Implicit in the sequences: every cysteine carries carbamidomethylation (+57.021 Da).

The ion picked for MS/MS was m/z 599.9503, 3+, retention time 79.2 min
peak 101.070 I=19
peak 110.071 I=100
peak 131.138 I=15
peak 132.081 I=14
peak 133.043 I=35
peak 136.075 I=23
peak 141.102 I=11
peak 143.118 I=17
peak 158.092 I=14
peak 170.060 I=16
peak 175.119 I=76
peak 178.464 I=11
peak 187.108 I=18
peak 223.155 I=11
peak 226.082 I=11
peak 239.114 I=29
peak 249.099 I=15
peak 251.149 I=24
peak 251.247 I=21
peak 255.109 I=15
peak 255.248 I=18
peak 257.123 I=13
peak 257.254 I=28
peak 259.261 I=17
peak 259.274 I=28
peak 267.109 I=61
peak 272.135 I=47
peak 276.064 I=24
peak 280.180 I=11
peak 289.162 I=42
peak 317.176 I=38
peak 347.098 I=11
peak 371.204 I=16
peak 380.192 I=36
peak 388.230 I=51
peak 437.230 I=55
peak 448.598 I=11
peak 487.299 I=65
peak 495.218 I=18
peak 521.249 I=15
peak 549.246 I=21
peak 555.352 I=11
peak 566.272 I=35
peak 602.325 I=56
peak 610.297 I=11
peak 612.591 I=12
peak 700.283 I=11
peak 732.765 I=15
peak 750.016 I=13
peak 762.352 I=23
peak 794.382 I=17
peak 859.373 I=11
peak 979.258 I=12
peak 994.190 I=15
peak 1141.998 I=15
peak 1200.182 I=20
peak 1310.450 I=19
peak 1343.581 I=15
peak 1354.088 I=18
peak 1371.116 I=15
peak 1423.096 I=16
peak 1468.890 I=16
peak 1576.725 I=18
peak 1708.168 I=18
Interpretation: WLHEIDQNCDVVNR
How sure: 0.99
Alternatives: none found
Error: +1.5 ppm
Explained intensity: 57%
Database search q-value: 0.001
Neutral mass: 1796.829 Da
Fragment assignments: {"175.119": "y1+", "289.162": "y2+", "388.230": "y3+", "487.299": "y4+", "602.325": "y5+", "762.352": "y6+", "437.230": "b3+", "566.272": "b4+", "794.382": "b6+", "158.092": "y1-NH3+", "272.135": "y2-NH3+", "371.204": "y3-NH3+", "859.373": "y7-NH3+", "223.155": "internal LH-CO", "239.114": "internal HE-CO", "249.099": "internal HE-H2O", "251.149": "internal LH", "267.109": "internal HE", "276.064": "internal CD", "380.192": "internal LHE", "495.218": "internal HEID", "101.070": "Q immonium", "110.071": "H immonium", "133.043": "C(cam) immonium"}

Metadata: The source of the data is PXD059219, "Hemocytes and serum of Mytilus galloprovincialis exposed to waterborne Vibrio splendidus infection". The sample was sourced from Mytilus galloprovincialis. Sample details: run type: fraction series; material: hemocytes; tmt mix: 5 control and 5 Vibrio splendidus infected pools; fraction: high pH fraction 2. Digestion protease: trypsin. Instrument used: LTQ Orbitrap Elite.